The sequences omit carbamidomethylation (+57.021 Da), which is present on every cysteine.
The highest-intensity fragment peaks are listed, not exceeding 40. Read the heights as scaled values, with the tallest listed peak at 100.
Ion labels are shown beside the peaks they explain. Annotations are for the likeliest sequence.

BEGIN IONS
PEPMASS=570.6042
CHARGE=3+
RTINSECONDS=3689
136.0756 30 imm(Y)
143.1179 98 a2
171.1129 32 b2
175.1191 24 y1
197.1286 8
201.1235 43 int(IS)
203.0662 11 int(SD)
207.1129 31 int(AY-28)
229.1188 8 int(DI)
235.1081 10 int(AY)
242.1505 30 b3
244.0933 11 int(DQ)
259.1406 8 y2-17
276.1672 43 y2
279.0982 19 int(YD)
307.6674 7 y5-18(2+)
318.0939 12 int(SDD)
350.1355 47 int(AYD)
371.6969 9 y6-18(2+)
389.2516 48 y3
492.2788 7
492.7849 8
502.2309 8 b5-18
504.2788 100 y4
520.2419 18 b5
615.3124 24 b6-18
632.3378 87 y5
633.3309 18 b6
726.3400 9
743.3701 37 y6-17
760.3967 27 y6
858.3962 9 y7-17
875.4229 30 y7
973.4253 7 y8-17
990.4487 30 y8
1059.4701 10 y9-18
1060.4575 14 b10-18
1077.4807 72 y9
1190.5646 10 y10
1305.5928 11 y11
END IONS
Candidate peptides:
1. GLAYDISDDQQDITR: confident, 99%
Mods: none
Molecular formula: C71H112N20O29
Matched intensity: 97%
Cleavages seen: 13 of 14
Stretches of unproven order: G1-L2

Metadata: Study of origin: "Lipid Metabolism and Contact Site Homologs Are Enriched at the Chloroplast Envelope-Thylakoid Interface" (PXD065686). The sample is from Lathyrus oleraceus. The sample: material: chloroplast membrane fraction; extract: sucrose gradient membrane fraction, in-gel tryptic digest. Enzyme: trypsin. MS/MS acquired on Orbitrap Eclipse.